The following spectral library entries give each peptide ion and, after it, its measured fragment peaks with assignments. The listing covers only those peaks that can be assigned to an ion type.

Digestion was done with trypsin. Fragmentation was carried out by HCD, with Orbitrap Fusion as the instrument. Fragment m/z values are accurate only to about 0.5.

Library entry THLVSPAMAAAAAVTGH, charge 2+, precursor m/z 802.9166
[156.14,24] <y1>
[195.15,19] <y2-H2O>
[213.15,40] <y2>
[239.22,82] <b2>
[314.23,34] <y3>
[352.27,100] <b3>
[451.31,38] <b4>
[484.33,21] <y5>
[520.31,17] <b5-H2O>
[538.42,32] <b5>
[697.45,17] <y8>
[899.62,19] <y10>
[979.59,16] <b10>
[1067.61,54] <y12>
[1068.62,22] <y12 M+1>
[1154.65,30] <y13>
[1155.62,24] <y13 M+1>
Conf.: 0.99